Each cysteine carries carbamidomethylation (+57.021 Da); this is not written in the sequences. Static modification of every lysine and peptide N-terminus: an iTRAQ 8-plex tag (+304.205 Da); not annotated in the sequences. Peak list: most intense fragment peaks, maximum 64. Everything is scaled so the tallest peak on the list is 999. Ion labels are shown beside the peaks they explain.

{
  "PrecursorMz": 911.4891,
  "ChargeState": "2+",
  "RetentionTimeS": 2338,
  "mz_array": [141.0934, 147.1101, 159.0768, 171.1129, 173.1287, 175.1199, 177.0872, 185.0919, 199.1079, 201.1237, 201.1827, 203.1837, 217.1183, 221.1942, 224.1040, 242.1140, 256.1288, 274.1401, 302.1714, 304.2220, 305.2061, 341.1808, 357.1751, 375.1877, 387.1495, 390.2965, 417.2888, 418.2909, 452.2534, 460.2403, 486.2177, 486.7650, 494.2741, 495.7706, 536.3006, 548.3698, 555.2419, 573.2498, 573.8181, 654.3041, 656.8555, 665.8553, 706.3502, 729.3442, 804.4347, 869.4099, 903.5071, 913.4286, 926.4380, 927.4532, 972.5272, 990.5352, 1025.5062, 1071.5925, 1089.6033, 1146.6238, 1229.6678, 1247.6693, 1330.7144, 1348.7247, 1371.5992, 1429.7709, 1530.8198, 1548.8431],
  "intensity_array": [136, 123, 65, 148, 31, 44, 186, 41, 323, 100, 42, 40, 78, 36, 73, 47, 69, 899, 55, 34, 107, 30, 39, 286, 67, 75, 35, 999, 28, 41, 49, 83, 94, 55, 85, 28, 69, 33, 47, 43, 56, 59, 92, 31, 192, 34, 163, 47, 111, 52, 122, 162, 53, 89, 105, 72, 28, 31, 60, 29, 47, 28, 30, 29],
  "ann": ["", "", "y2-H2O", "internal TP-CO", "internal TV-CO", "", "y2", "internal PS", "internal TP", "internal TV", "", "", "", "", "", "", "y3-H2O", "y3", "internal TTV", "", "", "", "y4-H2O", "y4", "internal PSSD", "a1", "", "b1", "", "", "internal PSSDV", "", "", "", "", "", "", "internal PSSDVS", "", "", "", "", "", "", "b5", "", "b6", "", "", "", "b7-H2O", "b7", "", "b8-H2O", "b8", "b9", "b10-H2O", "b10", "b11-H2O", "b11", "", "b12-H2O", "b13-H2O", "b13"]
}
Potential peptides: {"LPSSDVSVGTTVTPTG": "firm, 99%"}
Modifications: only the fixed ones; Formula: C71[13C]7H132N19[15N]O29; Peptide ends: one end was not made by the enzyme; Order not shown by the fragments: P2-D5, T15-G16

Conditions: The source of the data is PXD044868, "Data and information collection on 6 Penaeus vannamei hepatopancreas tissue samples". The sample analysed here came from Penaeus vannamei. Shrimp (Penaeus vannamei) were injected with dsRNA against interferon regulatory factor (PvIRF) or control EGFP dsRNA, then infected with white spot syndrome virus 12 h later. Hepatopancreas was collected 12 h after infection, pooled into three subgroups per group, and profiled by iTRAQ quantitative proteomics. The sample: material: hepatopancreas; treatment: white spot syndrome virus infection; time: 12 h post infection. The proteins underwent trypsin digestion. Data were collected on Q Exactive HF.